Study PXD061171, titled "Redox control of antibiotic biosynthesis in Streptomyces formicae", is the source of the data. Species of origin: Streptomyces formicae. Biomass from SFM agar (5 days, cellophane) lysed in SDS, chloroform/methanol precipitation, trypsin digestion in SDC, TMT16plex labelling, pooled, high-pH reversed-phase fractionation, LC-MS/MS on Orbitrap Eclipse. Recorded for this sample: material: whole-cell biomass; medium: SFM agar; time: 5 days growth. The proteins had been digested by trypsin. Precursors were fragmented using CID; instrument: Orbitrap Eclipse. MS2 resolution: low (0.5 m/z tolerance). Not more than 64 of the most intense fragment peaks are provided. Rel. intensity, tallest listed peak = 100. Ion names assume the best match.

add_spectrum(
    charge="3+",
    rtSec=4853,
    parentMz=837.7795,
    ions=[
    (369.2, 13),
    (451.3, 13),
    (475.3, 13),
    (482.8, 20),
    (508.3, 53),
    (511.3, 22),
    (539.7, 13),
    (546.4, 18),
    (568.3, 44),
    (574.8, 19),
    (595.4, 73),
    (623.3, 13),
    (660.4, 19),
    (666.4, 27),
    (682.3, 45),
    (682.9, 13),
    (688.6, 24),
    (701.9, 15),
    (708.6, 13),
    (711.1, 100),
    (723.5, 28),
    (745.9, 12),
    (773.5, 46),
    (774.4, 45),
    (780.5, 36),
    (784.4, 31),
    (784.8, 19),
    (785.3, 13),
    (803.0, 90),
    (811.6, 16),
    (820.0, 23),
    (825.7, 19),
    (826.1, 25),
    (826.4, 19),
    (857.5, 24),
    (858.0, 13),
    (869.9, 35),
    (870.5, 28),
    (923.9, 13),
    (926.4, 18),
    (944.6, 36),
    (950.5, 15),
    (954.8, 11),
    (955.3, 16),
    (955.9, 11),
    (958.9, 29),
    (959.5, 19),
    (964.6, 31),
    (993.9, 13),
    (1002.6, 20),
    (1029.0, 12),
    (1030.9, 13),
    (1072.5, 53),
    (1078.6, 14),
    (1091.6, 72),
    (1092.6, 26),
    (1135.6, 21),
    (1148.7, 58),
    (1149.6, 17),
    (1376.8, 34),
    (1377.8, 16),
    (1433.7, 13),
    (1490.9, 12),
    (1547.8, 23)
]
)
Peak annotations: 451.3 y1; 508.3 y2; 595.4 y3; 666.4 y4; 723.5 y5; 780.5 y6; 964.6 y8; 482.8 y8²⁺; 511.3 y9²⁺; 1078.6 y10; 1135.6 y11; 568.3 y11²⁺; 682.3 y13²⁺; 711.1 y14²⁺; 784.4 y15²⁺; 869.9 y17²⁺; 926.4 y18²⁺; 475.3 b2; 660.4 b5; 773.5 b6; 944.6 b8; 1091.6 b9; 1148.7 b10; 623.3 b11²⁺; 1376.8 b12; 1433.7 b13; 1490.9 b14; 745.9 b14²⁺; 1547.8 b15; 958.9 b20²⁺; 1002.6 b21²⁺; 1030.9 b22²⁺; 701.9 y14-H2O²⁺; 708.6 b13-H2O²⁺; 857.5 b17-H2O²⁺; 1092.6 b9 iso1; 1149.6 b10 iso1; 1377.8 b12 iso1
Rank 1: [TMTpro]-GLGGALGNFGPMGGGPSGGASGK[TMTpro]
P(correct): 99%
Lower-ranked matches: none
Chemical formula: C96[13C]14H177N27[15N]4O33S
Calculated monoisotopic mass: 2510.3197 Da
Bonds covered: 17 of 22
Protein: Stomatin/prohibitin-family membrane protease subunit YbbK (KY5_1699c, A0A291Q5F4)
Position in protein: 281-303
Order taken from the database: G1-L2, G3-A5, G7-N8, P16-S17